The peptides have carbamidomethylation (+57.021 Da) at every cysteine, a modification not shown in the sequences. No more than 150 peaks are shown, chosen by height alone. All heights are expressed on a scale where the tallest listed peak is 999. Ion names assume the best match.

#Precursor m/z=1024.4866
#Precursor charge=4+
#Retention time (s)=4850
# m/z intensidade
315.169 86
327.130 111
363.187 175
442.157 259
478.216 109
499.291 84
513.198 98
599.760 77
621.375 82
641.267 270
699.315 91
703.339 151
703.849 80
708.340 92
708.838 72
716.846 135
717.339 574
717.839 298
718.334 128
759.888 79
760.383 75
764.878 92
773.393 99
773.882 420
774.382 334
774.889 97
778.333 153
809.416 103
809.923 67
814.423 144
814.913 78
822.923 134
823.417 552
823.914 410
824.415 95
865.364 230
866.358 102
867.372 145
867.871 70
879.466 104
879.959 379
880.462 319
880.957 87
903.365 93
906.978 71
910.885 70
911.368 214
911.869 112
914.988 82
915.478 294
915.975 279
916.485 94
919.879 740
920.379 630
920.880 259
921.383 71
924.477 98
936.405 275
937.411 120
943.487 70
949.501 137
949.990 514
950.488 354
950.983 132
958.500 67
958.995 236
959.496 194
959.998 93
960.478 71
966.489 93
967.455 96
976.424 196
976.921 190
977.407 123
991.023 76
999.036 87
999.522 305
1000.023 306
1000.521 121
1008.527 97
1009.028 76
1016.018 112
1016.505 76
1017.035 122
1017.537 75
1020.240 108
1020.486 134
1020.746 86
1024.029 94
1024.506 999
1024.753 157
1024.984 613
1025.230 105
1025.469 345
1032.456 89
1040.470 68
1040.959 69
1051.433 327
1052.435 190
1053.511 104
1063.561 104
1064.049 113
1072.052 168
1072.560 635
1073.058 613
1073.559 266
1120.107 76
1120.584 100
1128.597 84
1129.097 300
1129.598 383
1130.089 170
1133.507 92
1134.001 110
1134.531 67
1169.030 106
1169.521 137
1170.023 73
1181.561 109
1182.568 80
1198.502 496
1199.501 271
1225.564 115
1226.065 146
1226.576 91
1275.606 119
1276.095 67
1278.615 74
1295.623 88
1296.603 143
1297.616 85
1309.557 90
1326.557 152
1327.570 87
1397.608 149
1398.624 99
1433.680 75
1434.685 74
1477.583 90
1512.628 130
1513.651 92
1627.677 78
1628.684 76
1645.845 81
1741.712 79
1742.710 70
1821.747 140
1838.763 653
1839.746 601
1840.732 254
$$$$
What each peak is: y3 +SEK = 363.187; y4 +D = 478.216; y5 +Y = 641.267; y6 +H = 778.333; y7 +S = 865.364; y8 +A = 936.405; y9 +D = 1051.433; y10 +F = 1198.502; y10(2+) = 599.760; y11 +Q = 1326.557; y12 +A = 1397.608; y12(2+) = 699.315; y13 +D = 1512.628; y14 +D = 1627.677; y15 +N = 1741.712; y16 +P = 1838.763; y16(2+) = 919.879; y17(2+) +L = 976.424; y18(2+) +Q = 1040.470; y20(2+) +SV = 1133.507; y21(2+) +A = 1169.030; y22(2+) +I = 1225.564; b6 = 621.375; b9 +TSD = 924.477; b10 +E = 1053.511; b11 +Q = 1181.561; b12 +N[Deamidated] = 1296.603; b13 +H = 1433.680; b13(2+) = 717.339; b14(2+) +L = 773.882; b15 +V = 1645.845; b15(2+) = 823.417; b16(2+) +I = 879.959; b17(2+) +A = 915.478; b18(2+) +S = 958.995; b19(2+) +V = 1008.527; b20(2+) +Q = 1072.560; b21(2+) +L = 1129.097; b27(3+) = 966.489; y11-NH3 = 1309.557; y16-NH3 = 1821.747; y16-H2O(2+) = 910.885; y16-NH3(2+) = 911.368; b12-H2O = 1278.615; b13-H2O(2+) = 708.340; b14-H2O(2+) = 764.878; b15-H2O(2+) = 814.423; b15-NH3(2+) = 814.913; b18-H2O(2+) = 949.990; b19-H2O(2+) = 999.522; b20-H2O(2+) = 1063.561; b20-NH3(2+) = 1064.049; b21-H2O(2+) = 1120.107; b21-NH3(2+) = 1120.584; parent-NH3(4+) = 1020.240; internal SVQ = 315.169; internal PND = 327.130; internal PNDD = 442.157; internal PNDDA = 513.198; b13-H2O(2+) 13C = 708.838; b13(2+) 13C = 717.839; b14(2+) 13C = 774.382; b14(2+) 13C2 = 774.889; b15(2+) 13C = 823.914; b15(2+) 13C2 = 824.415; b16(2+) 13C = 880.462; b16(2+) 13C2 = 880.957; y16-NH3(2+) 13C = 911.869; b17(2+) 13C = 915.975; b17(2+) 13C2 = 916.485; y16(2+) 13C = 920.379; y16(2+) 13C2 = 920.880; y16(2+) 13C3 = 921.383; y8 13C = 937.411; b18-H2O(2+) 13C = 950.488; b18-H2O(2+) 13C2 = 950.983; b18(2+) 13C = 959.496; b18(2+) 13C2 = 959.998; y17(2+) 13C = 976.921; b19-H2O(2+) 13C = 1000.023; b19-H2O(2+) 13C2 = 1000.521; b19(2+) 13C = 1009.028; parent-NH3(4+) 13C = 1020.486; y9 13C = 1052.435; b20(2+) 13C = 1073.058; b20(2+) 13C2 = 1073.559; b21(2+) 13C = 1129.598; b21(2+) 13C2 = 1130.089; y20(2+) 13C = 1134.001; y21(2+) 13C = 1169.521; y21(2+) 13C2 = 1170.023; b11 13C = 1182.568; y10 13C = 1199.501; y22(2+) 13C = 1226.065; y22(2+) 13C2 = 1226.576; b12 13C = 1297.616; y11 13C = 1327.570; b13 13C = 1434.685; y14 13C = 1628.684; y15 13C = 1742.710
Proposed sequence: LVLGTHTSDEQN[Deamidated]HLVIASVQLPNDDAQFDASHYDSEK
Posterior probability: 0.75
Runners-up: LVLGTHTSDEQ[Deamidated]NHLVIASVQLPNDDAQFDASHYDSEK, probability 0.20
Source protein: Histone-binding protein RBBP4 (RBBP4, Q09028) | Location: 66-102 | Species: Homo sapiens | Observed mass: 4093.917 Da

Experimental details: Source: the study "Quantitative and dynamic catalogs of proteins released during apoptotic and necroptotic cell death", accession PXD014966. The sample was taken from Homo sapiens. The sample: time: 7 h; method: label-free. The protein sample was treated with trypsin for digestion. The experiment used HCD for fragmentation.